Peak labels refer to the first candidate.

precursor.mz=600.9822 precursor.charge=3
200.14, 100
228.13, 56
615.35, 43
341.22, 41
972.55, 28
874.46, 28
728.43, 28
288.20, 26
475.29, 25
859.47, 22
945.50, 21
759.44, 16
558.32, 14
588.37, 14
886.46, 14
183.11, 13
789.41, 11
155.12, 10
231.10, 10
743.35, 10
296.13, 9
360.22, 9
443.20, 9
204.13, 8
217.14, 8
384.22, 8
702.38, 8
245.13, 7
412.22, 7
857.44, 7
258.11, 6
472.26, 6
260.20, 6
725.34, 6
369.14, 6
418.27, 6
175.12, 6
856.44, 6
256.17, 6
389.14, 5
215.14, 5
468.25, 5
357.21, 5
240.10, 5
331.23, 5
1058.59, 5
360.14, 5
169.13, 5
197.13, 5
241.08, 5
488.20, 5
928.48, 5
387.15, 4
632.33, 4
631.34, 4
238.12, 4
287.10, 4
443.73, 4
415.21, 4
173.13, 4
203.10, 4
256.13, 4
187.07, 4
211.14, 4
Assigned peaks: 260.20 = y2 | 331.23 = y3 | 418.27 = y4 | 475.29 = y5 | 588.37 = y6 | 759.44 = y8 | 874.46 = y9 | 945.50 = y10 | 1058.59 = y11 | 256.17 = b3 | 357.21 = b4 | 743.35 = b7 | 856.44 = b8 | 857.44 = y9-NH3 | 928.48 = y10-NH3 | 468.25 = b5-H2O | 725.34 = b7-H2O | 287.10 = int. DGN | 360.14 = int. TEE | 369.14 = int. EEQ-H2O | 387.15 = int. EEQ | 488.20 = int. TEEQ
Shortlist:
- AALTEEQLADGNLGSALK	99%
Modifications: none
Formula: C76H129N21O29
Theoretical neutral mass: 1799.9265 Da
Matched intensity: 26%
Backbone bonds with an ion: 11 of 17
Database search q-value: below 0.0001
Source protein: Polyribonucleotide nucleotidyltransferase (pnp, Q5LN23)
Observed mass: 1799.925 Da
Residues the ladder does not order: A1-L3, E5-Q7, G11-N12, L17-K18
Likely co-fragmented peptide: ASHFPFTEPSAEVDIR (3+), giving 175.12 = y1 | 288.20 = y2 | 296.13 = b3 | 443.20 = b4 | 631.34 = y5 | 702.38 = y6 | 789.41 = y7 | 886.46 = y8

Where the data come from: Organisms in this study: Alteromonas macleodii and Ruegeria pomeroyi DSS-3. Sample details: strain: DSS-3; material: cells; medium: glucose + acetate. Digestion of the proteins employed trypsin. The data come from Orbitrap Fusion.